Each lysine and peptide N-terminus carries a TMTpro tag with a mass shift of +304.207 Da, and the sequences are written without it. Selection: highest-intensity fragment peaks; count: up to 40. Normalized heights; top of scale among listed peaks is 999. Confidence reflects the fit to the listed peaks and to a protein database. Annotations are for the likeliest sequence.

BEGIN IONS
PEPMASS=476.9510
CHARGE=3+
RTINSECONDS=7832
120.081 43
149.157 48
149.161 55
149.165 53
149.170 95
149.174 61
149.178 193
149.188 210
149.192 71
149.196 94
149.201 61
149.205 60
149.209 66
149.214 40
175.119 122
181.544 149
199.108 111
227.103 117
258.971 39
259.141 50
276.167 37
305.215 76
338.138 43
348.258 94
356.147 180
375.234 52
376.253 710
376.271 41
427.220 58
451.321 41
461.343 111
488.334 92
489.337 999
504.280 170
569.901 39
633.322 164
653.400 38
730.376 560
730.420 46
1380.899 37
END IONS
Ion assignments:
- y1, 175.119
- y2, 276.167
- y3, 375.234
- y4, 504.280
- y5, 633.322
- y6, 730.376
- b1, 376.253
- b2, 489.337
- y2-NH3, 259.141
- a1, 348.258
- a2, 461.343
- internal PE-CO, 199.108
- internal PE, 227.103
- internal PEE-H2O, 338.138
- internal PEE, 356.147
- tag ion, 305.215
Best candidate: AIPLPEEVTR - near certain
Modifications: only the fixed ones | Chemical formula: C58[13C]7H110N14[15N]2O19 | Calculated mass: 1427.8309 Da | Error: +0.2 ppm | Explained intensity: 68% | Source protein: Elongation factor-like GTPase 1 (Efl1, Q8C0D5) | Protein's organism: Mus musculus

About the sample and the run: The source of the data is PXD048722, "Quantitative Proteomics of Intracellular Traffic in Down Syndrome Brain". Sample source (organism): Mus musculus. Recorded for this sample: strain: Ts65Dn x B6C3F1 offspring; material: cerebral cortex synaptic fraction; extract: Triton-insoluble synaptic fraction. The digesting enzyme was trypsin. For these measurements the instrument was Orbitrap Fusion.